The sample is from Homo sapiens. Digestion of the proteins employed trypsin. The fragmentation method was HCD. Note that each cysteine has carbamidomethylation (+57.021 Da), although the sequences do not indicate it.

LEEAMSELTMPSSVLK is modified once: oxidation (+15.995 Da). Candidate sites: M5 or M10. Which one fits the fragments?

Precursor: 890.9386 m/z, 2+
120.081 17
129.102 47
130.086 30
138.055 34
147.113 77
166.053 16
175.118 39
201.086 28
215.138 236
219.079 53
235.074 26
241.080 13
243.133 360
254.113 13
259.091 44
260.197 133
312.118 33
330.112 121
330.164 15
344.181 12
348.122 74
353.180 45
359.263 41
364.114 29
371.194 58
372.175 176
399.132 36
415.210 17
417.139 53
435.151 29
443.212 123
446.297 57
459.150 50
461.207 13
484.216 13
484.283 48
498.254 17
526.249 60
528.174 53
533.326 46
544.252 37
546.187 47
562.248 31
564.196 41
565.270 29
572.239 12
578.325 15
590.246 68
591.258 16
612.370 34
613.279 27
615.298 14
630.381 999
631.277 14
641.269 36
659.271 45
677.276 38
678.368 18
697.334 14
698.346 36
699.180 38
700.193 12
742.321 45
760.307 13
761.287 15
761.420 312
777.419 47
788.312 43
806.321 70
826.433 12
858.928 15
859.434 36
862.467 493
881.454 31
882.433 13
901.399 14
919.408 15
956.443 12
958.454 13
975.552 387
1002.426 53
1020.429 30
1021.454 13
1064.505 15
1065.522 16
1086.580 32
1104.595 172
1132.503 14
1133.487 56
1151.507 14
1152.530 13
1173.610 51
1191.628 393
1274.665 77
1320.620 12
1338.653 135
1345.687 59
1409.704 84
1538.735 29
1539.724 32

Take y8 at 862.467, y9 at 975.552 and y11 at 1191.628: this evidence fits M5 and not M10. The modified site is M5, giving LEEAM(ox)SELTMPSSVLK.

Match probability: 99%
Peak annotations: y1-H2O at 129.102 | y1-NH3 at 130.086 | y1 at 147.113 | EA internal at 201.086 | a2 at 215.138 | AM(ox) internal at 219.079 | M(ox)S internal at 235.074 | EE-H2O internal at 241.080 | b2 at 243.133 | EE internal at 259.091 | y2 at 260.197 | EAM(ox)-H2O internal at 330.112 | SEL internal at 330.164 | a3 at 344.181 | EAM(ox) internal at 348.122 | y3 at 359.263 | M(ox)SE internal at 364.114 | PSSV internal at 371.194 | b3 at 372.175 | EAM(ox)S internal at 435.151 | b4 at 443.212 | y4 at 446.297 | b5-CH4SO at 526.249 | y5 at 533.326 | b5-H2O at 572.239 | b5 at 590.246 | y6-H2O at 612.370 | b6-CH4SO at 613.279 | y6 at 630.381 | b6-H2O at 659.271 | b6 at 677.276 | b7-CH4SO at 742.321 | y7 at 761.420 | b7-H2O at 788.312 | b7 at 806.321 | y8 at 862.467 | p-NH3++ at 882.433 | b8-H2O at 901.399 | b8 at 919.408 | y9 at 975.552 | y10-H2O at 1086.580 | y10 at 1104.595 | b10-H2O at 1133.487 | y11-H2O at 1173.610 | y11 at 1191.628 | y12-CH4SO at 1274.665 | y12 at 1338.653 | y13 at 1409.704 | y14 at 1538.735